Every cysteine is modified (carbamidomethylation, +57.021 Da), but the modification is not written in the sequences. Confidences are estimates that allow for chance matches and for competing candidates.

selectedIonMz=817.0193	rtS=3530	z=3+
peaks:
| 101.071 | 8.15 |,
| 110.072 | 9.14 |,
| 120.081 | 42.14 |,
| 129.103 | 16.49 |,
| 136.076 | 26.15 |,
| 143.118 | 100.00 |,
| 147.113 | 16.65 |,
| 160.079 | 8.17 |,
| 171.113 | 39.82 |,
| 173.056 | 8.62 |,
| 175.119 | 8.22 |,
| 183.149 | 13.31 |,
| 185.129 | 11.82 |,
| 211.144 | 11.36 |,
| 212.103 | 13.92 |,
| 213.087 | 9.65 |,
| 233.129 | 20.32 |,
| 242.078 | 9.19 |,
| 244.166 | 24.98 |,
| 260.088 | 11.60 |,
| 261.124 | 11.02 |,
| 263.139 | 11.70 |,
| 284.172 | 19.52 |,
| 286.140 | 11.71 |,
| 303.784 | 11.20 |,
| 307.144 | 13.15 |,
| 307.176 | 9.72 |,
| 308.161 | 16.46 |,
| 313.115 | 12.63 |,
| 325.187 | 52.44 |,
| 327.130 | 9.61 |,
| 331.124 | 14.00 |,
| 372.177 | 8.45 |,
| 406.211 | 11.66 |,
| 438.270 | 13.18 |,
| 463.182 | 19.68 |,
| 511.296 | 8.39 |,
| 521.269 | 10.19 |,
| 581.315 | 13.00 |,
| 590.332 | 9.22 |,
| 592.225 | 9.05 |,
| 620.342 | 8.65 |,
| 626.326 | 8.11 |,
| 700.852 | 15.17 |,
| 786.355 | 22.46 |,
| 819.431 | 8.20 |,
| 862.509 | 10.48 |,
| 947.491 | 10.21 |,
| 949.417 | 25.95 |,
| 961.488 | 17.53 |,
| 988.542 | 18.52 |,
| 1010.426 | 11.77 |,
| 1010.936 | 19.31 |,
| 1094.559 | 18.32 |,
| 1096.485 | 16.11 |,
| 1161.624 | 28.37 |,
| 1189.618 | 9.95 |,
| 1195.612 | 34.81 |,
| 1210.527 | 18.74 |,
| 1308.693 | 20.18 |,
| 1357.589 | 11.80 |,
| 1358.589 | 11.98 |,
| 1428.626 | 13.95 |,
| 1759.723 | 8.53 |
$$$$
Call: AVDGSPYSDEAFNFYCDNLHK (near certain)
PTMs: only the fixed ones; Monoisotopic mass: 2448.0328 Da; Mass error: +1.3 ppm; Cleavages seen: 14 of 20; Protein match: Uncharacterized protein LOC116304096 (LOC116304096, A0A6P8IR66); Measured neutral mass: 2448.036 Da; Order not fixed by the main ion series: A1-V2, G4-S5, P6-Y7, S8-E10, N18-L19
Assignments:
143.118  a2
120.081  immonium F
171.113  b2
136.076  immonium Y
949.417  y7
786.355  y6
463.182  int. PYSD
284.172  y2
1010.936  y16²⁺+i
1210.527  y9
147.113  y1
129.103  y1-H2O
1096.485  y8
1428.626  y11
1358.589  y10+i
1357.589  y10
1010.426  y16²⁺
286.140  b3
260.088  int. DGS
242.078  int. DGS-H2O
110.072  immonium H
592.225  int. PYSDE
1759.723  y14
511.296  y4
626.326  y5

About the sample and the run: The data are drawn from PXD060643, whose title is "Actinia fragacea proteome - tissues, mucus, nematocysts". This one is from Actinia fragacea. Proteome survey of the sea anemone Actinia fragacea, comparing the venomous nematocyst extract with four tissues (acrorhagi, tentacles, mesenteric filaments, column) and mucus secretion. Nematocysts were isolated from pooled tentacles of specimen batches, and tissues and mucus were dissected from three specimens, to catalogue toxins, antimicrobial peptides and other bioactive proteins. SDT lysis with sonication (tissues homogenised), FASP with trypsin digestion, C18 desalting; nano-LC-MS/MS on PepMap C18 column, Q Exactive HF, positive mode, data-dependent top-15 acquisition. Sample details: extract: SDT buffer protein extract, trypsin digest. The peptides result from digestion with trypsin. Fragmentation: HCD; instrument: Q Exactive HF.